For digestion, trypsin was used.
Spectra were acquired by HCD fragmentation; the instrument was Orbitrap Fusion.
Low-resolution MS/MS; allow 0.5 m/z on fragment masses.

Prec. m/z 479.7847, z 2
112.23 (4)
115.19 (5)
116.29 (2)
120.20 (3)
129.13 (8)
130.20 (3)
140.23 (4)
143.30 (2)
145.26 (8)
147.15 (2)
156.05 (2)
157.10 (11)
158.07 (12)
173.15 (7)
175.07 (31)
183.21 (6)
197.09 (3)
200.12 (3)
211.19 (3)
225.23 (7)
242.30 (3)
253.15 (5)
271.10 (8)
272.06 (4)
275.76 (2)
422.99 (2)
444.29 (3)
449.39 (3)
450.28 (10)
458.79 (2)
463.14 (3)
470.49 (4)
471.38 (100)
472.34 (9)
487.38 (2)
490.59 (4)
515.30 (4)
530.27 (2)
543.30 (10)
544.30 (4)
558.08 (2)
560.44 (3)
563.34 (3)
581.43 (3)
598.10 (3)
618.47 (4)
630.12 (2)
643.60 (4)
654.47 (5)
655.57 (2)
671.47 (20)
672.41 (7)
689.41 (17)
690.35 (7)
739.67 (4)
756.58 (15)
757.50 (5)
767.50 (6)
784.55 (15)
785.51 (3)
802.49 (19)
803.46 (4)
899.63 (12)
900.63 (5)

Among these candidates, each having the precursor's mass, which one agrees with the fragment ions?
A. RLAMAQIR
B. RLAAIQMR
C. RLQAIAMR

A: RLAMAQIR.

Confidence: 0.99
Assignments:
m/z 175.07: y_1
m/z 487.38: y_4
m/z 689.41: y_6
m/z 802.49: y_7
m/z 472.34: b_4
m/z 543.30: b_5
m/z 671.47: b_6
m/z 784.55: b_7
m/z 157.10: y_1-H2O
m/z 158.07: y_1-NH3
m/z 271.10: y_2-NH3
m/z 253.15: b_2-NH3
m/z 767.50: b_7-NH3
m/z 129.13: a_1
m/z 242.30: a_2
m/z 444.29: a_4
m/z 515.30: a_5
m/z 544.30: b_5 13C
m/z 690.35: y_6 13C
m/z 803.46: y_7 13C